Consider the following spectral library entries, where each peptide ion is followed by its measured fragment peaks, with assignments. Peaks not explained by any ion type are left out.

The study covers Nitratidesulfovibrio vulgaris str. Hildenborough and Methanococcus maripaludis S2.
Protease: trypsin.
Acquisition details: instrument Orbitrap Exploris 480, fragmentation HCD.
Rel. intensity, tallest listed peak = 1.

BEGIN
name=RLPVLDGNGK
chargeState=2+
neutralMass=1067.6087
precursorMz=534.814
#MZ|Intensity|ion
129.103|0.75|y1-H2O
130.087|0.22|y1-NH3
147.113|0.35|y1
186.125|0.12|y2-H2O
204.135|0.44|y2
270.193|0.22|b2
358.174|0.16|y4-NH3
375.200|0.48|y4
438.321|0.14|a4
466.316|0.36|b4
490.227|0.16|y5
525.808|0.53|precursor-H2O 2+
526.302|1.00|precursor-NH3 2+
551.404|0.15|a5
579.401|0.41|b5
603.315|0.13|y6
694.431|0.97|b6
751.450|0.33|b7
799.436|0.18|y8
865.494|0.44|b8
894.517|0.14|y9-H2O
922.515|0.35|b9
END
Chance of being right: 0.99

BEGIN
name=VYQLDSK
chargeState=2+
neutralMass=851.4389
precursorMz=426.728
#MZ|Intensity|ion
101.071|0.09|imm(Q)
129.102|0.25|y1-H2O
130.087|0.04|y1-NH3
136.076|1.00|imm(Y)
147.113|0.13|y1
216.135|0.06|y2-H2O
234.145|0.42|y2
235.145|0.74|a2
242.151|0.03|internal QL
263.139|0.12|b2
286.656|0.03|y5-H2O 2+
292.130|0.16|internal YQ
331.161|0.03|y3-H2O
349.172|0.24|y3
357.176|0.07|internal QLD
377.193|0.04|y6 2+
391.200|0.05|b3
405.212|0.04|internal YQL
444.209|0.03|internal QLDS
462.257|0.33|y4
520.239|0.05|internal YQLD
572.305|0.26|y5-H2O
573.290|0.53|y5-NH3
590.316|0.56|y5
735.368|0.03|y6-H2O
753.379|0.74|y6
END
Chance of being right: 0.99

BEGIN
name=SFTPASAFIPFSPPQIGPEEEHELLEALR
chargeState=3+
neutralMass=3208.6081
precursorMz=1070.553
#MZ|Intensity|ion
175.120|0.05|y1
207.114|0.06|a2
235.109|0.08|b2
256.131|0.06|internal PAS
327.167|0.05|internal PASA
332.161|0.04|internal PFS
336.157|0.06|b3
359.243|0.04|y3
474.238|0.17|internal PASAF
587.322|0.13|internal PASAFI
644.307|0.06|b7-H2O
654.329|0.04|internal PFSPPQ
662.319|0.04|b7
761.387|0.06|y13 2+
791.375|0.08|b8-H2O
809.386|0.09|b8
904.461|0.08|b9-H2O
922.469|0.06|b9
930.481|0.07|y16 2+
979.010|0.96|y17 2+
1022.527|0.18|y18 2+
1135.589|0.06|y20-H2O 2+
1144.587|1.00|y20 2+
1201.131|0.11|y21 2+
1274.672|0.04|y22 2+
1437.744|0.04|y26 2+
1464.743|0.07|y12
1521.757|0.19|y13
1634.855|0.04|y14
END
Chance of being right: 0.99

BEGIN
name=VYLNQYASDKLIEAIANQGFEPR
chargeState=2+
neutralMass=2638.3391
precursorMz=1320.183
#MZ|Intensity|ion
235.144|0.19|a2
243.110|0.15|internal NQ
263.139|0.30|b2
272.172|1.00|y2
376.224|0.17|b3
401.216|0.15|y3
605.304|0.37|y5
618.325|0.35|b5
733.363|0.22|y6
781.392|0.22|b6
847.406|0.39|y7
918.445|0.90|y8
1011.520|0.14|y18 2+
1031.528|0.36|y9
1054.491|0.20|b9
1075.554|0.16|y19 2+
1102.564|0.72|y10
1132.576|0.36|y20 2+
1189.114|0.31|y21 2+
1231.611|1.00|y11
1295.665|0.39|b11
1311.181|0.25|precursor-H2O 2+
1311.673|0.92|precursor-NH3 2+
1344.695|0.70|y12
1408.753|0.32|b12
1457.778|0.59|y13
1585.881|0.32|y14
END
Chance of being right: 0.99